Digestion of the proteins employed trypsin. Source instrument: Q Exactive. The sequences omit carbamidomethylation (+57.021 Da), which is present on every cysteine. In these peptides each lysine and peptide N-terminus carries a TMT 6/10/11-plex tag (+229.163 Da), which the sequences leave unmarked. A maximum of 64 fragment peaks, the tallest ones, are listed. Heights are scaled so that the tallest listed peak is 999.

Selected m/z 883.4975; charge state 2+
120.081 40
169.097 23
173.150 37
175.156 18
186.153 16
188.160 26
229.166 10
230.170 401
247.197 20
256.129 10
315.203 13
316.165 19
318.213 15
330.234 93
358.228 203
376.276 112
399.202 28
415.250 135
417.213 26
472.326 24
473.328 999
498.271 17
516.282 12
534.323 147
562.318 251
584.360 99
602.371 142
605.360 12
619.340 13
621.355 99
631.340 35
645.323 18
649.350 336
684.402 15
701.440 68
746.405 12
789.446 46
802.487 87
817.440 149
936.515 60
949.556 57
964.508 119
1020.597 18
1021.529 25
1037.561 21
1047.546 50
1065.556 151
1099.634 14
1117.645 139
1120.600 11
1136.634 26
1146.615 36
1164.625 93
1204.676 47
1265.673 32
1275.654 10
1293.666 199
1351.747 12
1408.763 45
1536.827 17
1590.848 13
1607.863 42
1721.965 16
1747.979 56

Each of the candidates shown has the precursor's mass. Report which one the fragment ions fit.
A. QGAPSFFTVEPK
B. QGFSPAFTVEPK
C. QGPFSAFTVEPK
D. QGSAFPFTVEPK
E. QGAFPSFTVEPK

Choose B, QGFSPAFTVEPK. Matching b and y ions: 15 for A, 21 for B, 17 for C, 15 for D and 15 for E.

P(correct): 99%
Identified fragments: 120.081 [Imm-F] | 169.097 [internal-PA] | 230.170 [tag ion] | 256.129 [internal-SPA] | 316.165 [internal-PAF] | 330.234 [a1] | 358.228 [b1] | 376.276 [y1] | 415.250 [b2] | 417.213 [internal-PAFT] | 473.328 [y2] | 516.282 [internal-PAFTV] | 534.323 [a3] | 562.318 [b3] | 584.360 [y3-H2O] | 602.371 [y3] | 621.355 [a4] | 631.340 [b4-H2O] | 645.323 [internal-PAFTVE] | 649.350 [b4] | 701.440 [y4] | 746.405 [b5] | 789.446 [a6] | 802.487 [y5] | 817.440 [b6] | 936.515 [a7] | 949.556 [y6] | 964.508 [b7] | 1020.597 [y7] | 1037.561 [a8] | 1047.546 [b8-H2O] | 1065.556 [b8] | 1099.634 [y8-H2O] | 1117.645 [y8] | 1136.634 [a9] | 1146.615 [b9-H2O] | 1164.625 [b9] | 1204.676 [y9] | 1265.673 [a10] | 1275.654 [b10-H2O] | 1293.666 [b10] | 1351.747 [y10] | 1408.763 [y11]